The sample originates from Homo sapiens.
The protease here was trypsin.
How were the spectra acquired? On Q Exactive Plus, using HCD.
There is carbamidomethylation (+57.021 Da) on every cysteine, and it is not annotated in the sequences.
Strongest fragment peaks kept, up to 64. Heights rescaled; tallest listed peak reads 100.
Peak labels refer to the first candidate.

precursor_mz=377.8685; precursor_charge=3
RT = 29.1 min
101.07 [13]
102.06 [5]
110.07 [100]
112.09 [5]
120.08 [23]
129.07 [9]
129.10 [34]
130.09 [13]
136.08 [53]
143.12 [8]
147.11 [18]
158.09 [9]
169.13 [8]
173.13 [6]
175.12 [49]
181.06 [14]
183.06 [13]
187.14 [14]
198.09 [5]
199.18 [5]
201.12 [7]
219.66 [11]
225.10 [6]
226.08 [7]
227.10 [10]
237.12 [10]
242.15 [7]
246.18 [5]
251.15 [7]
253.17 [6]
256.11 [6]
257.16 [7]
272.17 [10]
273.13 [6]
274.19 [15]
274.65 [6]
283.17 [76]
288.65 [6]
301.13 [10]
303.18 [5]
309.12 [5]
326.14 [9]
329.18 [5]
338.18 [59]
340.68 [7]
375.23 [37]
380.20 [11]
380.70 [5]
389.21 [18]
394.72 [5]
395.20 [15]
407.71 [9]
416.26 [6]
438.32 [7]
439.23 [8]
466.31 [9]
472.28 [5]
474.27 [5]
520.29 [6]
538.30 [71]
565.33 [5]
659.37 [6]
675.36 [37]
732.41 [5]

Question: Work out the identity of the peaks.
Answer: 110.07 is imm(H) | 538.30 is y4 | 338.18 is y5 2+ | 136.08 is imm(Y) | 175.12 is y1 | 675.36 is y5 | 375.23 is y3 | 274.19 is y2 | 101.07 is a1 | 301.13 is int HY | 326.14 is b3-H2O | 158.09 is y1-NH3 | 439.23 is b4-H2O | 251.15 is int IH | 226.08 is b2-NH3 | 201.12 is int TV | 257.16 is y2-NH3 | 520.29 is y4-H2O | 273.13 is int HY-CO | 173.13 is int TV-CO | 225.10 is b2-H2O | 288.65 is b5-H2O 2+ | 394.72 is y6 2+ | 112.09 is imm(R-NH3) | 329.18 is y5-H2O 2+

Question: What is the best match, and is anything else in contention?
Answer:
1. QNTIHYTVR - 0.99